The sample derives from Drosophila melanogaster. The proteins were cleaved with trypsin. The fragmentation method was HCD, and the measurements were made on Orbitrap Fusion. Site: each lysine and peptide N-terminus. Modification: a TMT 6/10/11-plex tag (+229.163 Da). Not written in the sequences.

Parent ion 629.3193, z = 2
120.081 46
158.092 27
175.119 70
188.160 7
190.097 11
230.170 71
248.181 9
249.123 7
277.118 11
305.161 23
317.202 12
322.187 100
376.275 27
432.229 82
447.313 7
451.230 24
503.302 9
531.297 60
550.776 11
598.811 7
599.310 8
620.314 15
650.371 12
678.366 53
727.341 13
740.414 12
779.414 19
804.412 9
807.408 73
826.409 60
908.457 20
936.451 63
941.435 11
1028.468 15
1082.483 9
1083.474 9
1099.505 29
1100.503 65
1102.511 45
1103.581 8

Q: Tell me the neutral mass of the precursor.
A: Applying (m/z − 1.00728) × 2 yields 1256.624 Da.

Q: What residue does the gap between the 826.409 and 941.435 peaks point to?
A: Measured gap 115.026 versus residue mass 115.027: a match to aspartate (D).

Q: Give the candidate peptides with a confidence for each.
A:
1) SDVFEEFR, high, 99%

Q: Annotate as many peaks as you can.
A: 120.08 [imm. F]; 158.09 [y1-NH3]; 175.12 [y1]; 230.17 [intact tag]; 249.12 [int FE-CO]; 277.12 [int FE]; 305.16 [y2-NH3]; 317.20 [b1]; 322.19 [y2]; 432.23 [b2]; 451.23 [y3]; 503.30 [a3]; 531.30 [b3]; 620.31 [prec-H2O++]; 650.37 [a4]; 678.37 [b4]; 727.34 [y5]; 779.41 [a5]; 807.41 [b5]; 826.41 [y6]; 908.46 [a6]; 936.45 [b6]; 941.44 [y7]

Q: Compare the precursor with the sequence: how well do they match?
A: We calculate m/z 629.3193, so the error is 0.0 ppm.